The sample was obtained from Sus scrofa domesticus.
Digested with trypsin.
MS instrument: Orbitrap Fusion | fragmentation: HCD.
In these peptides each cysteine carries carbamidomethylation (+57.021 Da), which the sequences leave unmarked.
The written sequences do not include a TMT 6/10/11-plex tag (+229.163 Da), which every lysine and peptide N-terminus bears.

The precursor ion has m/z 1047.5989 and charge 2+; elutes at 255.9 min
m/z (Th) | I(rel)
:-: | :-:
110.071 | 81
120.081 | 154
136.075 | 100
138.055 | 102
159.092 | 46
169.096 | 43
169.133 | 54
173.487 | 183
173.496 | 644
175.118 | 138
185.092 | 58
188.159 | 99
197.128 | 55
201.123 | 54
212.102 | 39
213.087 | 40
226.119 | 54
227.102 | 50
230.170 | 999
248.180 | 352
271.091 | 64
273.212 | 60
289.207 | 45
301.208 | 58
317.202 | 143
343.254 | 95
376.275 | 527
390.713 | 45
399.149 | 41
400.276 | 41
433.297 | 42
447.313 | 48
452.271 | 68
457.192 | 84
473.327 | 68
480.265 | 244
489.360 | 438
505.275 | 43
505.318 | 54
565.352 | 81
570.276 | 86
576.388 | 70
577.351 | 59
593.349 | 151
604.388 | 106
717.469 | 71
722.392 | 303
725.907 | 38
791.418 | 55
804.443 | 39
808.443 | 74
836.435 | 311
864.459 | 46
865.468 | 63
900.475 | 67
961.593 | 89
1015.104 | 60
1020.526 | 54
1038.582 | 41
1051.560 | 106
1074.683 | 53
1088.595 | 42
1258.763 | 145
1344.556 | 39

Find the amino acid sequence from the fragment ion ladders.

With m/z 1047.5989 and charge 2+, the precursor has a neutral mass of 2093.183 Da.

In the y series, reading runs from the C-terminus and begins at water plus a proton (19.018):
y1 376.275: +357.257 = K(+229.16)
y2 489.360: +113.085 = L/I
y3 604.388: +115.028 = D
y4 717.469: +113.081 = L/I
y6 961.593: +244.124 = a gap that could be F + P, or L/I + M
y7 1074.683: +113.090 = L/I
y9 1258.763: +184.080 = a gap that could be P + S
Remainder from the last y ion to MH+: 835.43 = a gap of unknown composition

Beginning at a proton (1.007), read the b ions from the N-terminus:
b1 317.202: +316.195 = S with the terminal +229.16
b2 480.265: +163.063 = Y
b3 593.349: +113.084 = L/I
b4 722.392: +129.043 = E
b5 836.435: +114.043 = N
b7 1020.526: +184.091 = a gap that could be P + S

So far the sequence reads SYLEN{184.091}L{244.124}LDLK, with masses in place of the unread parts. I and L are not distinguished.

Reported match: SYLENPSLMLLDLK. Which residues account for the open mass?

PS weighs 184.085, for the gap of 184.091.
ML weighs 244.125, for the gap of 244.124.
Its calculated mass is 2093.185 Da, and the precursor gives 2093.183.

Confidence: 99%
Interpreted peaks:
Imm-Y 136.075
cleaved tag 230.170
a1 289.207
b1 317.202
y1 376.275
a2 452.271
b2 480.265
y2 489.360
a3 565.352
b3 593.349
y3 604.388
y4 717.469
b4 722.392
a5 808.443
b5 836.435
y6 961.593
b7 1020.526
y7 1074.683
y9 1258.763